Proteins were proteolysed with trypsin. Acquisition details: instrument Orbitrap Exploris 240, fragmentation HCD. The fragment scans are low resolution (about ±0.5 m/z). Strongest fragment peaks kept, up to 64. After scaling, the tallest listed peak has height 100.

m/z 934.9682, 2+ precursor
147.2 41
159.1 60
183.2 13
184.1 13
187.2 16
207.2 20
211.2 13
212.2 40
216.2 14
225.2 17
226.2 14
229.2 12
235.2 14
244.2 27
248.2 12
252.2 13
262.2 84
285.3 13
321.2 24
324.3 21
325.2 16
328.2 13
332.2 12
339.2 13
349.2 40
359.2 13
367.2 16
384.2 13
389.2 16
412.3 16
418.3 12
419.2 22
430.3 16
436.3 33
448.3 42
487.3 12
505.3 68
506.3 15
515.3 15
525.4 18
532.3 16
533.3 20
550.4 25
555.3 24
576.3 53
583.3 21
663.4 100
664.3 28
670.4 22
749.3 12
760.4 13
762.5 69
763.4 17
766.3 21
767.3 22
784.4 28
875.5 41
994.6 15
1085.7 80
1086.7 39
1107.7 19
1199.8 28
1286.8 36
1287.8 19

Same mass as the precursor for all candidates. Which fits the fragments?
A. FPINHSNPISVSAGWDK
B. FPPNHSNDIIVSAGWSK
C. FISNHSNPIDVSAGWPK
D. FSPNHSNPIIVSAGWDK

FSPNHSNPIIVSAGWDK, listed as D. Matched b and y ions stand at 8 for A, 1 for B, 5 for C and 18 for D.

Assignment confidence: 99%
Assignments: 663.4 y6; 262.2 y2; 1085.7 y10; 762.5 y7; 505.3 y4; 159.1 imm(W); 576.3 y5; 448.3 y3; 147.2 y1; 875.5 y8; 1086.7 y10 M+1; 1286.8 y12; 784.4 b7; 664.3 y6 M+1; 1199.8 y11; 244.2 y2-H2O; 555.3 a5; 767.3 b7-NH3; 670.4 b6; 766.3 b7-H2O; 583.3 b5; 207.2 a2; 1107.7 b10; 1287.8 y12 M+1; 763.4 y7 M+1; 430.3 y3-H2O; 506.3 y4 M+1; 994.6 b9; 235.2 b2; 418.3 a4; 332.2 b3; 487.3 y4-H2O